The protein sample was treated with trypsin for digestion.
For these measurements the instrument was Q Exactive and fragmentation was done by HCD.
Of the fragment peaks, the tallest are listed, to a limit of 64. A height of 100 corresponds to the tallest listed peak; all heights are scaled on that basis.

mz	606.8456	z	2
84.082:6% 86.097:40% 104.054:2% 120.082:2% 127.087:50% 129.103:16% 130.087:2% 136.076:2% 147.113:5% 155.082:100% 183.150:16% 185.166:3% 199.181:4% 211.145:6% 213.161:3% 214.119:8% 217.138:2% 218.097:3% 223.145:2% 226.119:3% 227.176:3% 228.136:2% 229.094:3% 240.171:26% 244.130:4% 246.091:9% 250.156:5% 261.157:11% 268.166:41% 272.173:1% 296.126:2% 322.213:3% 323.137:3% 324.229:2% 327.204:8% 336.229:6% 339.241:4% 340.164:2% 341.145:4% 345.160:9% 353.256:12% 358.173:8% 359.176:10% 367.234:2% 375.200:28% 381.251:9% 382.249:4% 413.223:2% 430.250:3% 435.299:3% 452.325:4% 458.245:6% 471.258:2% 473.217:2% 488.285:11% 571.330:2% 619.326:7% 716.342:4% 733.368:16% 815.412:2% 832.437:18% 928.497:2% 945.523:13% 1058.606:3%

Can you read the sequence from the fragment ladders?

Given a precursor m/z of 606.8456 and a charge of 2+, the neutral mass equals 1211.677 Da.

y fragments, read from the C-terminus, starting with one water and one proton (19.018):
y1 147.113: +128.095 = K
y2 261.157: +114.044 = N
y3 375.200: +114.043 = N
y4 488.285: +113.085 = L/I
y5 619.326: +131.041 = M
y6 733.368: +114.042 = N
y7 832.437: +99.069 = V
y8 945.523: +113.086 = L/I
y9 1058.606: +113.083 = L/I
From: last y ion; to: whole peptide (MH+); difference: 154.08 = possibly G + P

In the b series, reading runs from the N-terminus and begins at a proton (1.007):
b2 155.082: +154.075 = possibly G + P
b3 268.166: +113.084 = L/I
b4 381.251: +113.085 = L/I

Combined: [154.075 Da]LLVNMLNNK. These steps give only the mass of each gap. Each L may be isoleucine.

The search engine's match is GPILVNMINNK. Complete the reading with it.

154.075 Da is GP, whose residues add up to 154.074.
Calculated mass 1211.670 Da; observed 1211.677 Da.

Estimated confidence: secure
Peak assignments: 147.113 y1 +K, 261.157 y2 +N, 375.200 y3 +N, 488.285 y4 +I, 619.326 y5 +M, 733.368 y6 +N, 832.437 y7 +V, 945.523 y8 +L, 1058.606 y9 +I, 155.082 b2 +GP, 268.166 b3 +I, 381.251 b4 +L, 129.103 y1-18, 130.087 y1-17, 244.130 y2-17, 358.173 y3-17, 471.258 y4-17, 716.342 y6-17, 815.412 y7-17, 928.497 y8-17, 250.156 b3-18, 127.087 a2, 240.171 a3, 353.256 a4, 183.150 int PI-28, 185.166 int LV-28, 199.181 int IL-28, 211.145 int PI, 213.161 int LV, 214.119 int VN, 218.097 int NM-28, 227.176 int IL, 228.136 int IN, 229.094 int NN, 246.091 int NM, 324.229 int PIL, 327.204 int LVN, 345.160 int VNM, 359.176 int NMI, 458.245 int LVNM, 473.217 int NMIN, 84.082 immonium K-17, 86.097 immonium L/I, 104.054 immonium M